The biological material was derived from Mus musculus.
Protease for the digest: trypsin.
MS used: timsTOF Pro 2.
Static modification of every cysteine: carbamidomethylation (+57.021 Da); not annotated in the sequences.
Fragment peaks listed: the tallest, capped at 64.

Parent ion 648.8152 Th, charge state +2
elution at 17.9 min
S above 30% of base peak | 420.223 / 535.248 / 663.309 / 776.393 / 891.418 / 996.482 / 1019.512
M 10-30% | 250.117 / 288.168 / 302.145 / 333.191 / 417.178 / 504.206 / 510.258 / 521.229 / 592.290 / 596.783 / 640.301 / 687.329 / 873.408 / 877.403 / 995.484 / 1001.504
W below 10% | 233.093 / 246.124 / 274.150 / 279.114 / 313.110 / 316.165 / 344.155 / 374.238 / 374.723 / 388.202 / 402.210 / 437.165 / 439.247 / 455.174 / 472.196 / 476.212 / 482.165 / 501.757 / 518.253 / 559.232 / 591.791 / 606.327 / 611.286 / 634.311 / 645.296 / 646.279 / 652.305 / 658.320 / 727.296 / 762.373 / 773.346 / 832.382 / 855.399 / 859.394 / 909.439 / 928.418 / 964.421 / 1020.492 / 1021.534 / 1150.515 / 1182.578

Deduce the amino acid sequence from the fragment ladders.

For precursor m/z 648.8152 and charge 2+: neutral mass 1295.616 Da.

y series | from C-terminus | start H2O + H+ (19.018):
y2 333.191: +314.173 = perhaps K + W (order unknown)
y3 420.223: +87.032 = S
y4 535.248: +115.025 = D
y5 663.309: +128.061 = Q
y6 776.393: +113.084 = L/I
y7 891.418: +115.025 = D
y8 1019.512: +128.094 = K
y9 1182.578: +163.066 = Y
Whole peptide (MH+) minus the last y ion: 114.05 = N

Stepping through the b ions from the N-terminus, beginning from a proton (1.007):
b? 521.229: +520.222 = a stretch that the mass alone does not identify
b? 634.311: +113.082 = L/I
b? 762.373: +128.062 = Q
b? 877.403: +115.030 = D
b? 964.421: +87.018 = S
b? 1150.515: +186.094 = W
Step from the last b ion to MH+ less water: 128.10 = K

Sequence matched: NYKDIQDSWK (theoretical mass 1295.615 Da). These steps cannot tell L from I.

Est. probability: 0.99
Peak labels: a2 at 250.117 | y2-NH3 at 316.165 | y2 at 333.191 | b3-H2O at 388.202 | y3-H2O at 402.210 | y3 at 420.223 | b4-NH3 at 504.206 | y8^2+ at 510.258 | b4 at 521.229 | y4 at 535.248 | y9^2+ at 591.791 | b5 at 634.311 | precursor-NH3^2+ at 640.301 | y5-H2O at 645.296 | y5-NH3 at 646.279 | y5 at 663.309 | b6 at 762.373 | y6 at 776.393 | b7-H2O at 859.394 | y7-H2O at 873.408 | b7 at 877.403 | y7 at 891.418 | b8 at 964.421 | y8-H2O at 1001.504 | y8 at 1019.512 | b9 at 1150.515 | y9 at 1182.578